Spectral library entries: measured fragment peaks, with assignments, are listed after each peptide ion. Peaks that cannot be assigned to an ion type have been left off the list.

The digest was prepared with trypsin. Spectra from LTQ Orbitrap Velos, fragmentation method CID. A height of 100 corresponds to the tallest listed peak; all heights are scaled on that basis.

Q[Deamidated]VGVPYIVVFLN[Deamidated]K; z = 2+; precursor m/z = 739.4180
mass=211.107;height=1 "b2-H2O"
mass=286.139;height=1 "b3"
mass=357.213;height=6 "y3-H2O"
mass=367.197;height=18 "b4-H2O"
mass=385.208;height=17 "b4"
mass=522.290;height=2 "y4"
mass=547.318;height=15 "y9++"
mass=621.360;height=2 "y5"
mass=627.312;height=2 "b6-H2O"
mass=720.429;height=2 "y6"
mass=833.516;height=2 "y7"
mass=956.553;height=1 "b9"
mass=1093.630;height=100 "y9"
mass=1249.719;height=4 "y11"
Match probability: 98%